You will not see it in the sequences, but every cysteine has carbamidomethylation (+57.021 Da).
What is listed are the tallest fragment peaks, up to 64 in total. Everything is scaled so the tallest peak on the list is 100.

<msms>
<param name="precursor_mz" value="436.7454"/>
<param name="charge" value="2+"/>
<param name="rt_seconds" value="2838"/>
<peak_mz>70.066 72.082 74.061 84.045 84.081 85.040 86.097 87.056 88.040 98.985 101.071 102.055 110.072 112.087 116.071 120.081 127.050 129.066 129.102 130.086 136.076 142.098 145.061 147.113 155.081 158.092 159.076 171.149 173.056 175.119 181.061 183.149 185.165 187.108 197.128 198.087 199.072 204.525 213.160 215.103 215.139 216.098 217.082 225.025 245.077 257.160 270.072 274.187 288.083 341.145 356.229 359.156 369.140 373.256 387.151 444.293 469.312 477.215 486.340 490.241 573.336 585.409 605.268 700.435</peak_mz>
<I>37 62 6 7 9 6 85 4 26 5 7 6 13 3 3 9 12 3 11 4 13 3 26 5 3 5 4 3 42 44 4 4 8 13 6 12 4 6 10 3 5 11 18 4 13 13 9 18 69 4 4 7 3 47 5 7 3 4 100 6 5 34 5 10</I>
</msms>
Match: DGDVLVVR
Match probability: 99%
Alternatives: none in contention
Molecular formula: C37H65N11O13
Monoisotopic mass: 871.4763 Da
Intensity explained: 69%
Residues the ladder does not order: D1-G2
Peak identities:
72.082,Imm-V
86.097,Imm-L/I
88.040,a1
112.087,Imm-R-17
145.061,a2
158.092,y1-17
173.056,b2
175.119,y1
185.165,internal VL-28
187.108,internal DV-28
213.160,internal VL
215.103,internal DV
257.160,y2-17
270.072,b3-18
274.187,y2
288.083,b3
356.229,y3-17
359.156,a4
369.140,b4-18
373.256,y3
387.151,b4
469.312,y4-17
486.340,y4
585.409,y5
700.435,y6

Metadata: The proteins had been digested by trypsin. The instrument was Q Exactive.